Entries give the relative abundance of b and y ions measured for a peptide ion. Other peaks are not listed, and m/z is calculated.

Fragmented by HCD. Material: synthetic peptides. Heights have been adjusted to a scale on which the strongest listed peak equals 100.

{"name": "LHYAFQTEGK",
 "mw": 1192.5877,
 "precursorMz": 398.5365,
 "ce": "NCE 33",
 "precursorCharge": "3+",
 "mz": [147.113,204.134,251.150,333.177,414.214,434.225,485.251,562.283,632.319],
 "rel": [24,78,98,12,100,39,43,3,12],
 "ann": ["y1","y2","b2","y3","b3","y4","b4","y5","b5"]}

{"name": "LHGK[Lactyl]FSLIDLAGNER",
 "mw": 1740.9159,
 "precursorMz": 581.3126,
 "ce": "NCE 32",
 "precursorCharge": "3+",
 "mz": [175.119,251.150,304.162,308.172,371.698,387.691,418.204,428.240,475.226,508.288,542.295,546.263,655.356,659.347,742.388,774.374,855.472,887.458,968.556,1000.542,1083.583,1196.667],
 "rel": [35,7,3,7,10,1,8,6,86,26,14,100,22,43,31,79,49,20,4,2,28,1],
 "ann": ["y1","b2","y2","b3","b6(2+)","y7(2+)","y3","b7(2+)","y4","b4","b9(2+)","y5","b5","y6","b6","y7","b7","y8","b8","y9","b9","b10"]}

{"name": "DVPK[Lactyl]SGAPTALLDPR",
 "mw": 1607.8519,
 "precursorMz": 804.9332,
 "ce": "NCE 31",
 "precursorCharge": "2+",
 "mz": [175.119,215.103,272.172,312.155,387.199,441.756,500.283,549.301,599.304,613.367,649.359,656.325,669.351,684.404,697.886,727.362,785.452,882.504,925.463,996.500,1010.563,1097.595,1297.711,1337.695,1394.764,1434.747],
 "rel": [6,2,100,1,3,1,1,1,1,1,1,1,1,2,28,2,1,20,1,1,7,15,3,1,2,1],
 "ann": ["y1","b2","y2","b3","y3","y8(2+)","y4","y11(2+)","b5","y5","y12(2+)","b6","b13(2+)","y6","y13(2+)","b7","y7","y8","b9","b10","y10","y11","y12","b13","y13","b14"]}

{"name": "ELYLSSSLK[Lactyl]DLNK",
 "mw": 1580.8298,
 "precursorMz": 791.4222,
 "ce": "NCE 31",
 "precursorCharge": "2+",
 "mz": [147.113,243.134,261.156,374.240,406.197,489.267,519.281,532.285,661.348,689.383,718.369,780.377,802.467,889.499,893.461,976.531,1063.563,1176.647,1339.710],
 "rel": [49,94,28,12,53,24,3,19,9,38,1,1,30,35,4,36,100,18,15],
 "ann": ["y1","b2","y2","y3","b3","y4","b4","y9(2+)","b11(2+)","y5","b12(2+)","b7","y6","y7","b8","y8","y9","y10","y11"]}

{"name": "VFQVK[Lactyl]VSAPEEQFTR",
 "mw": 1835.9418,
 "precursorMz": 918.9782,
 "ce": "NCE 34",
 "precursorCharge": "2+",
 "mz": [175.119,247.144,276.167,375.203,423.235,474.271,551.294,674.387,680.336,906.432,977.469,1064.501,1163.569,1363.685,1462.754],
 "rel": [39,17,4,55,5,12,11,8,7,68,29,100,63,52,21],
 "ann": ["y1","b2","y2","b3","y3","b4","y4","b5","y5","y7","y8","y9","y10","y11","y12"]}

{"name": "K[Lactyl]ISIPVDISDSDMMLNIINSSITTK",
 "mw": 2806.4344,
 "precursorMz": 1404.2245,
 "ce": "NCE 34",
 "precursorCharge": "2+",
 "mz": [147.113,248.160,314.207,349.208,401.239,462.292,514.324,549.324,636.356,750.399,863.483,976.567,1090.610,1203.694,1334.735,1465.775,1667.834,1782.861,1869.893,1982.977],
 "rel": [7,7,90,22,100,10,4,13,17,30,23,11,16,12,7,5,6,4,5,3],
 "ann": ["y1","y2","b2","y3","b3","y4","b4","y5","y6","y7","y8","y9","y10","y11","y12","y13","y15","y16","y17","y18"]}

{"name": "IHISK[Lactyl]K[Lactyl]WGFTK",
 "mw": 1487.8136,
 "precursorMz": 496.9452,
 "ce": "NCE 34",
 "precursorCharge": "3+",
 "mz": [147.113,248.160,251.150,364.234,395.229,451.266,452.250,638.330,651.382,838.446,851.499],
 "rel": [48,52,100,56,20,56,92,94,31,17,18],
 "ann": ["y1","y2","b2","b3","y3","b4","y4","y5","b5","y6","b6"]}

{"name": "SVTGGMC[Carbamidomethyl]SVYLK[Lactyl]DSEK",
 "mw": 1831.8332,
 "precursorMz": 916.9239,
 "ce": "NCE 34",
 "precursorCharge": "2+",
 "mz": [147.113,187.108,276.155,288.155,345.177,363.187,402.198,478.214,527.277,533.239,678.330,791.415,954.478,1053.546,1140.578,1488.671,1545.692],
 "rel": [25,53,9,13,3,27,5,49,6,3,63,46,100,26,47,9,11],
 "ann": ["y1","b2","y2","b3","b4","y3","b5","y4","y8(2+)","b6","y5","y6","y7","y8","y9","y12","y13"]}

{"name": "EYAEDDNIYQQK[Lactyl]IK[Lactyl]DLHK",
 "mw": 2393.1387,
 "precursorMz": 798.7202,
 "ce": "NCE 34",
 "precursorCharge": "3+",
 "mz": [147.113,284.172,293.113,364.150,397.256,512.283,577.332,641.362,712.399,722.893,779.435,825.483,837.290,950.374,999.452,1025.599,1051.524,1153.658,1281.716,1444.779,1557.864],
 "rel": [34,57,39,11,31,51,10,12,100,39,7,93,7,6,22,76,8,66,53,96,8],
 "ann": ["y1","y2","b2","b3","y3","y4","y8(2+)","y9(2+)","y5","y10(2+)","y11(2+)","y6","b7","b8","b15(2+)","y7","y16(2+)","y8","y9","y10","y11"]}

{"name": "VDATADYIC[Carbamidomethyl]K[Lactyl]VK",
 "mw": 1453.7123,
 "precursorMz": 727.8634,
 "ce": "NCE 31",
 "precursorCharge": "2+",
 "mz": [147.113,215.103,246.181,286.140,387.187,446.297,458.225,534.773,573.251,606.328,719.412,736.315,849.399,882.475,1009.430],
 "rel": [25,100,7,31,17,24,3,3,4,1,2,1,2,1,1],
 "ann": ["y1","b2","y2","b3","b4","y3","b5","y8(2+)","b6","y4","y5","b7","b8","y6","b9"]}

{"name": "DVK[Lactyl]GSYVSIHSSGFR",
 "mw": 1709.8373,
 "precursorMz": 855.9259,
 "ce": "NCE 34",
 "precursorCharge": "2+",
 "mz": [175.119,215.103,415.219,466.241,553.273,690.332,803.416,890.448,989.516,1152.580,1239.612,1296.633],
 "rel": [100,5,13,7,15,21,6,32,17,7,5,21],
 "ann": ["y1","b2","b3","y4","y5","y6","y7","y8","y9","y10","y11","y12"]}